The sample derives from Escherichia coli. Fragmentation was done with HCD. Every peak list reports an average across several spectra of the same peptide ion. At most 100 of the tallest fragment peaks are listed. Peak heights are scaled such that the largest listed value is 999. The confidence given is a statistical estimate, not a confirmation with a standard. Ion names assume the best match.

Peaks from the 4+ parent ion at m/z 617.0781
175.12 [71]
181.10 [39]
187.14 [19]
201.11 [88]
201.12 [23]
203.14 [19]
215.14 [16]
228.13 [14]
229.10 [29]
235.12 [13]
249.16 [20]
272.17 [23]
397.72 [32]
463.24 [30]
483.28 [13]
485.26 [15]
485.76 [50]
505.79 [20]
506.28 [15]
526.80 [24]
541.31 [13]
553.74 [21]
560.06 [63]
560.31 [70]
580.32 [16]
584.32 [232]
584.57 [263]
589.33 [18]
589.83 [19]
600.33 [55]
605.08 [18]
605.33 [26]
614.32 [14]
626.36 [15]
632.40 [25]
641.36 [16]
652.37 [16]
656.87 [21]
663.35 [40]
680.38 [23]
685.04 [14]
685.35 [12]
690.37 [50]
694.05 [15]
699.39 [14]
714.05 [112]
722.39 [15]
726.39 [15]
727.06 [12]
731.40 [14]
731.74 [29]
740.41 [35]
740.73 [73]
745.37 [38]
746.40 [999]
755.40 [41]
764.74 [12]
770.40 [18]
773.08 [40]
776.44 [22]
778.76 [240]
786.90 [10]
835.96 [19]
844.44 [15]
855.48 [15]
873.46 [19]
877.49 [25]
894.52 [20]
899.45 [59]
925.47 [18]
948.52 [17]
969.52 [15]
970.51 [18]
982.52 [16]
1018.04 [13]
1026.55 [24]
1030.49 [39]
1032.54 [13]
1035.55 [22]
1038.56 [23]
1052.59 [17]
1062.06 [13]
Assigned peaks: 175.12 y1; 680.38 y5; 894.52 y7; 483.28 y8++; 1052.59 y9; 526.80 y9++; 600.33 y10++; 656.87 y11++; 722.39 y12++; 835.96 y14++; 652.37 y16+++; 690.37 y17+++; 714.05 y18+++; 746.40 y19+++; 560.06 y19++++; 778.76 y20+++; 584.32 y20++++; 229.10 b2; 776.44 y6-NH3; 877.49 y7-NH3; 948.52 y8-NH3; 1035.55 y9-NH3; 770.40 y13-H2O++; 969.52 y16-NH3++; 1026.55 y17-NH3++; 1062.06 y18-NH3++; 201.11 a2; 187.14 internal TL-CO; 201.12 internal LS; 215.14 internal TL; 228.13 internal LN; 506.28 internal SYRV; 560.31 y19++++ isotope; 584.57 y20++++ isotope
Hits: {"MPPANQRLNMLFSATLSYRVR": 0.99}
Theoretical neutral mass: 2464.2831 Da | Intensity explained: 70% | Protein match: ATP-dependent RNA helicase RhlB (rhlB, P0A8J8) | Location: 186-206 | Protein's organism: Escherichia coli | Stretches of unproven order: Q6-R7, L8-N9, T15-L16, S17-V20